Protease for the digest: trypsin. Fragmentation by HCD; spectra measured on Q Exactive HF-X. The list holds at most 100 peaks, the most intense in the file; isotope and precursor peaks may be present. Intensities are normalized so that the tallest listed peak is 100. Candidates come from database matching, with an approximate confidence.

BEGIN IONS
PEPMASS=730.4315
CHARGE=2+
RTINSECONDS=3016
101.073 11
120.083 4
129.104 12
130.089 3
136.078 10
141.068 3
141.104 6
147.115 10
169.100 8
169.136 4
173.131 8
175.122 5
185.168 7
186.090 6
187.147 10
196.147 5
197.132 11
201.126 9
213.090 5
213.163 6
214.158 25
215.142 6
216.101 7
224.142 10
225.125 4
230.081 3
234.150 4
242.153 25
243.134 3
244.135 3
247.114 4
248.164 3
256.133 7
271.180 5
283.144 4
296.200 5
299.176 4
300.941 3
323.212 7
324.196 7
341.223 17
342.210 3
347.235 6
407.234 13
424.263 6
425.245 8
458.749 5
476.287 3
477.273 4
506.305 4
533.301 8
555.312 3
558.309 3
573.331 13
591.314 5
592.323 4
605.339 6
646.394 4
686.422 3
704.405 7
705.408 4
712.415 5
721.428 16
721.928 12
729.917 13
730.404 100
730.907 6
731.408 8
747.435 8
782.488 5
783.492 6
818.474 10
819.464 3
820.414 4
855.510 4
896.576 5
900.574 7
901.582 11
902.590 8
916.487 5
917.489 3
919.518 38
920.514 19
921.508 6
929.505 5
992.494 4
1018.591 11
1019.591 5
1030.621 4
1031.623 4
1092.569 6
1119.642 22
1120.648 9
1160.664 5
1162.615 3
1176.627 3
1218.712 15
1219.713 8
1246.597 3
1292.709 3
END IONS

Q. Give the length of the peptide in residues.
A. Length: 14 residues.

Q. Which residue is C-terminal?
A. Lysine, symbol K.

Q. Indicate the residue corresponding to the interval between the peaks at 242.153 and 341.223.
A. Gap 99.070: valine (V), residue mass 99.068.

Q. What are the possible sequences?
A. QLVTVTATLGETVK
Probability: 0.99

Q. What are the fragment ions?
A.
101.073,a1
129.104,y1-H2O
130.089,y1-NH3
147.115,y1
173.131,int(VT-CO)
185.168,int(LV-CO)
187.147,int(TL-CO)
197.132,int(TL-H2O)
201.126,int(VT)
213.163,int(LV)
214.158,a2
215.142,int(TL)
224.142,b2-H2O
225.125,b2-NH3
242.153,b2
323.212,b3-H2O
324.196,b3-NH3
341.223,b3
347.235,y3
424.263,b4-H2O
425.245,b4-NH3
533.301,y5
721.428,precursor-H2O²⁺
721.928,precursor-H2O²⁺ 13C
747.435,y7
818.474,y8
919.518,y9
920.514,y9 13C
1018.591,y10
1019.591,y10 13C
1119.642,y11
1120.648,y11 13C
1218.712,y12
1219.713,y12 13C
Probable second peptide in the scan: KLVVGVDALQSGVSQLNTGATK (3+, m/z 729.09): y2 248.164, y5 477.273, y6 591.314, y7 704.405, b8 782.488, y12 1162.615